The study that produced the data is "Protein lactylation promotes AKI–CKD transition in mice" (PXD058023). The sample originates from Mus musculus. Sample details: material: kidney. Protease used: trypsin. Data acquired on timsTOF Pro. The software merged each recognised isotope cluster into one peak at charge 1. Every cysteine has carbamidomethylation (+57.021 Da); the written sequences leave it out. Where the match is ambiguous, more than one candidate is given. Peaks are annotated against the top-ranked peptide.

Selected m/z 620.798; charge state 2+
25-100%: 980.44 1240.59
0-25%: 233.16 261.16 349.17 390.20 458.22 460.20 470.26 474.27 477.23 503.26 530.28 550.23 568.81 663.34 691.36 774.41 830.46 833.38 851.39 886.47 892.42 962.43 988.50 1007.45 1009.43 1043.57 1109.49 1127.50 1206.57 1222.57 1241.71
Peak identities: 349.17 [y3 +DSK] | 477.23 [y4 +Q] | 691.36 [y5 +K(hib)] | 851.39 [y6 +C] | 980.44 [y7 +E] | 1127.50 [y8 +F] | 261.16 [b2 +LF] | 390.20 [b3 +E] | 550.23 [b4 +C] | 892.42 [b6 +K(hib)Q] | 1007.45 [b7 +D] | 460.20 [y4-NH3] | 833.38 [y6-H2O] | 962.43 [y7-H2O] | 1109.49 [y8-H2O] | 233.16 [a2] | 1240.59 [prec] | 458.22 [int. K(hib)QD]
Proposed sequence: LFECK(hib)QDSK (probable)
Formula: C53H85N13O19S; Intensity explained: 82%; Bonds covered: 7 of 8; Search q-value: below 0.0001; Protein's organism: Mus musculus; Observed mass: 1239.581 Da; Residues whose order the peaks leave open: S8-K9